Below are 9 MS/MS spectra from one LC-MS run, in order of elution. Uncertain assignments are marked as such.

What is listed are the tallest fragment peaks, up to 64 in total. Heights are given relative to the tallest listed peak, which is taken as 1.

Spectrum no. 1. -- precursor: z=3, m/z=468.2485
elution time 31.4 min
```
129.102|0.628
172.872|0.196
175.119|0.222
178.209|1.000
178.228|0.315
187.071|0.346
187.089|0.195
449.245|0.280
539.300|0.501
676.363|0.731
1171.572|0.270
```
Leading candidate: ADK[+114.0429]NAIHNHIR
Reliability: high
Competing matches: n/a
Fragment matches: y1+ = 175.12 | b2+ = 187.07 | y4+ = 539.30 | y5+ = 676.36

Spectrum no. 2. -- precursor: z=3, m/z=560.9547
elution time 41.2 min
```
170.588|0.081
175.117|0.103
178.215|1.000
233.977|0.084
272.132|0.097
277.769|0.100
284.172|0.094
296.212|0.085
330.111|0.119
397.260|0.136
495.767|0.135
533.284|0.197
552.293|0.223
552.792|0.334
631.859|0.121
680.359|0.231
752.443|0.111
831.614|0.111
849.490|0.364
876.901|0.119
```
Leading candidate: ESMAGNK[+114.0429]PANAVLHK
Reliability: high
Competing matches: n/a
Fragment matches: y2+ = 284.17 | b3-H2O+ = 330.11 | y3+ = 397.26 | y11++ = 631.86 | y7+ = 752.44 | y8+ = 849.49

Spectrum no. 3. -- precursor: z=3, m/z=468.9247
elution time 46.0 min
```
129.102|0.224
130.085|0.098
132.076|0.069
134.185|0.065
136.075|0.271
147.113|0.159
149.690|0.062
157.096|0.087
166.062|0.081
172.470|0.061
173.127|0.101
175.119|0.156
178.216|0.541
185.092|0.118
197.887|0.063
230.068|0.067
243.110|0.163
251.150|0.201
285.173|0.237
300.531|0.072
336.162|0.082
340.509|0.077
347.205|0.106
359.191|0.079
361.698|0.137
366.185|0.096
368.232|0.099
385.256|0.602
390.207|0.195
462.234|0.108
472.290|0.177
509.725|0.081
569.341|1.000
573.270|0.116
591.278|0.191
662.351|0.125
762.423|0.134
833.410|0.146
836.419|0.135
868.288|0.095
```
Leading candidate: LHDK[+114.0429]LDPSPLR
Reliability: very high
Competing matches: n/a
Fragment matches: int PS-CO = 157.10 | y1+ = 175.12 | int PS = 185.09 | b2+ = 251.15 | y5++ = 285.17 | y3-NH3+ = 368.23 | y3+ = 385.26 | y4+ = 472.29 | y5+ = 569.34 | b6+ = 836.42

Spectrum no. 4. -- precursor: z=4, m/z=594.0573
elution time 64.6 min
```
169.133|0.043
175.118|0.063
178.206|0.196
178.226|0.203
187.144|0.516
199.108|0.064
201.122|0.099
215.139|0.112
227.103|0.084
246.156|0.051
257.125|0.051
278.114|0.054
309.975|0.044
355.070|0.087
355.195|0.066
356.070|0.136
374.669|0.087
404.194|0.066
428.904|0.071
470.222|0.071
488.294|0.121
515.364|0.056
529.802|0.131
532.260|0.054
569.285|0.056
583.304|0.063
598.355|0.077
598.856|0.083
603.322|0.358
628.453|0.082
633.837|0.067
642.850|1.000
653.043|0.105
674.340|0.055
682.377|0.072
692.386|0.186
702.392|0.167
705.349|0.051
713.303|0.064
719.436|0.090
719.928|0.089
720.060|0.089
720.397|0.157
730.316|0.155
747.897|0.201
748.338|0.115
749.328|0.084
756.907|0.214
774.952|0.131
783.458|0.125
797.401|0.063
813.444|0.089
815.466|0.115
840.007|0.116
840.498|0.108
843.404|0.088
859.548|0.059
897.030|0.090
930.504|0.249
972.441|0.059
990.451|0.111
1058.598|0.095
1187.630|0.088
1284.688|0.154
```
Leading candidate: FGAQQDTIEVPEKDLVDK[+114.0429]AR
Reliability: very high
Competing matches: n/a
Fragment matches: y1+ = 175.12 | int TI-CO = 187.14 | int PE-CO = 199.11 | int TI = 215.14 | int PE = 227.10 | y2+ = 246.16 | int QQ = 257.13 | int PEK = 355.20 | b4+ = 404.19 | y10+++ = 428.90 | int PEKD = 470.22 | y3+ = 488.29 | y8++ = 529.80 | b5+ = 532.26 | y4+ = 603.32 | y10-H2O++ = 633.84 | y10++ = 642.85 | int PEKDLV = 682.38 | y11++ = 692.39 | y5+ = 702.39 | b7-H2O+ = 730.32 | y12-H2O++ = 747.90 | b7+ = 748.34 | y12++ = 756.91 | y13++ = 813.44 | y6+ = 815.47 | b8-H2O+ = 843.40 | y7+ = 930.50 | b9-H2O+ = 972.44 | b9+ = 990.45 | y8+ = 1058.60 | y9+ = 1187.63 | y10+ = 1284.69

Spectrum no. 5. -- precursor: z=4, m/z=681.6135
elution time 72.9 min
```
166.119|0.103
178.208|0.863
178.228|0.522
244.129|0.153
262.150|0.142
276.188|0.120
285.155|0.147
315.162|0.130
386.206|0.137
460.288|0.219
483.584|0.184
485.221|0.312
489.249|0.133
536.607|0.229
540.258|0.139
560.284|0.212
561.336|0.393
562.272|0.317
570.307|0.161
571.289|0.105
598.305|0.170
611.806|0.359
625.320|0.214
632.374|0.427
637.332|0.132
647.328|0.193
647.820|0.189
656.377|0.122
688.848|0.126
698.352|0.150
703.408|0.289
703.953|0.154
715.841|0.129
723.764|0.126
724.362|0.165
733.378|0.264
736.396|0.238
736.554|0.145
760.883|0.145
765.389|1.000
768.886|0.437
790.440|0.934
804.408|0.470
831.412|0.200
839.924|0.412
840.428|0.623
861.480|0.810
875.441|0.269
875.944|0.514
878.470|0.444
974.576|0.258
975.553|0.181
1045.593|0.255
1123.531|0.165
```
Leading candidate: KVEHEISEGNVATAAAAALASAATK[+114.0429]AK
Reliability: high
Competing matches: KVEHEISEGNVATAAAAALASAATKAK[+114.0429] (very low)
Fragment matches (best match): int ATA = 244.13 | int NVA = 285.16 | int NVAT = 386.21 | y3+ = 460.29 | b14+++ = 489.25 | b16+++ = 536.61 | b17+++ = 560.28 | y4+ = 561.34 | b10++ = 562.27 | b11++ = 611.81 | y5+ = 632.37 | b12++ = 647.33 | y14-H2O++ = 656.38 | b13-H2O++ = 688.85 | y6+ = 703.41 | b14-H2O++ = 724.36 | b14++ = 733.38 | b6+ = 736.40 | b15++ = 768.89 | y7+ = 790.44 | b16++ = 804.41 | b17-NH3++ = 831.41 | b17++ = 839.92 | b17++ iso1 = 840.43 | y8+ = 861.48 | b18++ = 875.44 | b18++ iso1 = 875.94 | y9+ = 974.58 | y10+ = 1045.59 | b10+ = 1123.53

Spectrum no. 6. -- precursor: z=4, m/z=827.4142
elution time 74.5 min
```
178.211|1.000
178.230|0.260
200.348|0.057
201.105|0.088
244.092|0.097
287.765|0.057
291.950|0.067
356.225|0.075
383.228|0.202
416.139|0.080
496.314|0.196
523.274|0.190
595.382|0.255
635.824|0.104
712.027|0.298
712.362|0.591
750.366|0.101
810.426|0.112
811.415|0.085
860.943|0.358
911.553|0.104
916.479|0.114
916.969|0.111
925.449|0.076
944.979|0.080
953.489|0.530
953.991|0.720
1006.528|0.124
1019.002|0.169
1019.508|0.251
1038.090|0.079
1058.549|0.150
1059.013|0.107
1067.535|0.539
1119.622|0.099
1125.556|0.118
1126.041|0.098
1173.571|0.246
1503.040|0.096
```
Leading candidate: TPALIVYGDQDPMGQTSFEHLK[+114.0429]QLPNHR
Reliability: high
Competing matches: n/a
Fragment matches: int DQ = 244.09 | b4+ = 383.23 | int GDQD = 416.14 | b5+ = 496.31 | y4+ = 523.27 | b6+ = 595.38 | y17+++ = 712.03 | y17+++ iso1 = 712.36 | y18+++ = 750.37 | y12++ = 810.43 | y13++ = 860.94 | y15-NH3++ = 944.98 | y15++ = 953.49 | y15++ iso1 = 953.99 | y16++ = 1019.00 | y16++ iso1 = 1019.51 | b10+ = 1058.55 | y17-NH3++ = 1059.01 | y17++ = 1067.54 | b11+ = 1173.57

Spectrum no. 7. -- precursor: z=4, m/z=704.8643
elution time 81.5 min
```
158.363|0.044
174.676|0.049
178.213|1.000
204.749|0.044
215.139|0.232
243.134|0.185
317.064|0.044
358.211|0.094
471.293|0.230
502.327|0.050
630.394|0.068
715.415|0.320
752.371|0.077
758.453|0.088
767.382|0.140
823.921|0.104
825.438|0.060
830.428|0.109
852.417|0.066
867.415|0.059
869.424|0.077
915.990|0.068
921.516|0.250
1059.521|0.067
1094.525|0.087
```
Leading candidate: LELSVLYKEYAEDDNIYQQK[+114.0429]IK
Reliability: low
Competing matches: n/a
Fragment matches: a2+ = 215.14 | b2+ = 243.13 | y4+ = 630.39 | y5+ = 758.45 | y6+ = 921.52

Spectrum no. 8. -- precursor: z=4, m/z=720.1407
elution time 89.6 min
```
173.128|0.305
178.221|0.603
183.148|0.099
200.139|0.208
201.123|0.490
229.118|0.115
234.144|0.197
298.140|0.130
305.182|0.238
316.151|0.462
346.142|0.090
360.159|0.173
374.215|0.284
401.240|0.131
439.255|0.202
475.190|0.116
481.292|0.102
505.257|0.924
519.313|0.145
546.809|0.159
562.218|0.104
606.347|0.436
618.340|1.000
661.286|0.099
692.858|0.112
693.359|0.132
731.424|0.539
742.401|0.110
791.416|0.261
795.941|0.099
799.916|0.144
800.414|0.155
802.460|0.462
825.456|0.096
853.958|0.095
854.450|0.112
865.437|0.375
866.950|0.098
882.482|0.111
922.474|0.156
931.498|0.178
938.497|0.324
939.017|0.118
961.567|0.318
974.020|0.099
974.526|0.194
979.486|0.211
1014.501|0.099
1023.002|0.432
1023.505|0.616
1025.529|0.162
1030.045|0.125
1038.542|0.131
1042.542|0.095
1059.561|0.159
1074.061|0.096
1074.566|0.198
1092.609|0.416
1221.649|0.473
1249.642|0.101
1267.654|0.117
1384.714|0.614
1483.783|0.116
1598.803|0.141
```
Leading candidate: NLVAHGQAFSK[+114.0429]PILDLGAEALIMQAR
Reliability: high
Competing matches: n/a
Fragment matches: a2+ = 200.14 | y3+ = 374.22 | int PILD = 439.26 | y4+ = 505.26 | y5+ = 618.34 | y6+ = 731.42 | b8+ = 791.42 | b14++ = 795.94 | y7+ = 802.46 | y8+ = 931.50 | b18++ = 974.02 | b18++ iso1 = 974.53 | b19-NH3++ = 1030.05 | b19++ = 1038.54 | y10-NH3+ = 1042.54 | y10+ = 1059.56 | b20++ = 1074.06 | b20++ iso1 = 1074.57 | b11-H2O+ = 1249.64 | b11+ = 1267.65

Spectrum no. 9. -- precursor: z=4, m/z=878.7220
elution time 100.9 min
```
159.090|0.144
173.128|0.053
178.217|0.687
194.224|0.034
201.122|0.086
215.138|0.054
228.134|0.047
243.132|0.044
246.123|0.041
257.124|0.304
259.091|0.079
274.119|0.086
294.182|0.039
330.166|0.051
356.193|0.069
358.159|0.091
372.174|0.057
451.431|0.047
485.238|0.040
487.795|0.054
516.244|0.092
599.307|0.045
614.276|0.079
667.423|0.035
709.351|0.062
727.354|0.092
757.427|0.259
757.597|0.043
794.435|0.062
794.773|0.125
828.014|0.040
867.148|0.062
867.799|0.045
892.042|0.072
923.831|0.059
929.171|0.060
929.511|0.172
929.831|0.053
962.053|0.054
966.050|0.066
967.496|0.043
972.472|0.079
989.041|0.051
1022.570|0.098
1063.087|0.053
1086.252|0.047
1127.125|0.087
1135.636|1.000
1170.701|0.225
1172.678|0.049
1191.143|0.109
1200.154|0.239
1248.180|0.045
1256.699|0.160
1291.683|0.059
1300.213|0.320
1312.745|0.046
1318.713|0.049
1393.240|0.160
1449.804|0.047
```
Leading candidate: GAQVEEIWSLEPENFEK[+114.0429]LKPVHGLIFLFK
Reliability: low
Competing matches: GAQVEEIWSLEPENFEKLK[+114.0429]PVHGLIFLFK (low)
Fragment matches (best match): immonium W = 159.09 | int SL-CO = 173.13 | int SL = 201.12 | int EI-CO = 215.14 | int QV = 228.13 | int EI = 243.13 | int WS-CO = 246.12 | b3+ = 257.12 | int EE = 259.09 | int WS = 274.12 | y2+ = 294.18 | int SLE = 330.17 | b4+ = 356.19 | int VEE = 358.16 | int EEI = 372.17 | b5+ = 485.24 | y8++ = 487.80 | int EIWS = 516.24 | b6+ = 614.28 | y5+ = 667.42 | b7-H2O+ = 709.35 | b7+ = 727.35 | y18+++ = 757.43 | y21+++ = 867.15 | y14++ = 892.04 | y22+++ = 929.17 | y22+++ iso1 = 929.51 | y18-NH3++ = 1127.13 | y18++ = 1135.64 | y10+ = 1170.70 | y19-H2O++ = 1191.14 | y19++ = 1200.15 | y20-NH3++ = 1248.18 | y20++ = 1256.70 | y21++ = 1300.21 | y22++ = 1393.24 | y23++ = 1449.80

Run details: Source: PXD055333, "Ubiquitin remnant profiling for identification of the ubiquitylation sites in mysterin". Material from Homo sapiens was analysed. The study maps ubiquitylation sites in the ubiquitin ligase mysterin by ubiquitin remnant (K-ε-GG) profiling. HEK293T cells transiently expressed FLAG-tagged wild-type mysterin or its RING finger, RZ finger, ATPase, or combined mutants, or an empty mock control, each in duplicate. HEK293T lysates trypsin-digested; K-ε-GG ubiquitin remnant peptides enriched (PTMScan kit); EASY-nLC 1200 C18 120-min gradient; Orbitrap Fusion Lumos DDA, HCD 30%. Experimental condition: strain: HEK293T; material: cells; genotype: mysterin RING finger mutant (H4014N) overexpression; extract: K-ε-GG ubiquitin remnant peptide enrichment. Protein digestion was performed with trypsin. Spectra were acquired by HCD fragmentation; the instrument was Orbitrap Fusion Lumos.